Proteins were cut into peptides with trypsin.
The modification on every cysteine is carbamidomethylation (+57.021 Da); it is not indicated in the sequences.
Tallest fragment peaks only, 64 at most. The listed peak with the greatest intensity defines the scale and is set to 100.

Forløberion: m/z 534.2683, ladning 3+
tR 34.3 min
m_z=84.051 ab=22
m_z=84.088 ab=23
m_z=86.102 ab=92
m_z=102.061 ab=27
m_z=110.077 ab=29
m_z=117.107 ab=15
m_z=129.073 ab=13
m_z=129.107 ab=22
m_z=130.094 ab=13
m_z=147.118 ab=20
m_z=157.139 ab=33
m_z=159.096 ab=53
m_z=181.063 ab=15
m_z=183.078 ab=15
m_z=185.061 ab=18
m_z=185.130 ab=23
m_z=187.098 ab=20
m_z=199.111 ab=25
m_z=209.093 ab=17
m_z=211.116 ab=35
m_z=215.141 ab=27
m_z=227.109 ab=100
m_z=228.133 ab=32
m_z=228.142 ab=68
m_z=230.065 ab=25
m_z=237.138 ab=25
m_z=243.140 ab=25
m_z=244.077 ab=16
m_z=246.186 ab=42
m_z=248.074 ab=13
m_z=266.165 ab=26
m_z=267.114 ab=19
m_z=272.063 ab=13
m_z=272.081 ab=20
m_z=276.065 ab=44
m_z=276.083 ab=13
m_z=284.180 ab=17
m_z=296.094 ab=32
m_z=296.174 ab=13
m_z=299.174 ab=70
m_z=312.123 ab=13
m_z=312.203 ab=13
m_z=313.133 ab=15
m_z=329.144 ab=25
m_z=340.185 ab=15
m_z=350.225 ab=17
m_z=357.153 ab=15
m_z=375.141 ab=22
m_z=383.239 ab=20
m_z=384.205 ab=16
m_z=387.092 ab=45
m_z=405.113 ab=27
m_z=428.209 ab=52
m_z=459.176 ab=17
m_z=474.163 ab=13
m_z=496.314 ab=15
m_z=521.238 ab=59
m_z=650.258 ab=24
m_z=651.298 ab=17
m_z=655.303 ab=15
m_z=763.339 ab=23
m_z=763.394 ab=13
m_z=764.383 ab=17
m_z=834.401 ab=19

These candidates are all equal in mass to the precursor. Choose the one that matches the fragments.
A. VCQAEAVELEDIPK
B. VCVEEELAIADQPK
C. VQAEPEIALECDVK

Candidate C.

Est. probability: 99%
Ion assignments:
- y1, 147.118
- b2-NH3, 211.116
- b2, 228.133
- y2, 246.186
- b3, 299.174
- internal QAE, 329.144
- internal PEI, 340.185
- internal ECD-H2O, 387.092
- internal ECD, 405.113
- b4, 428.209
- y4, 521.238
- y5, 650.258
- y6, 763.339
- y7, 834.401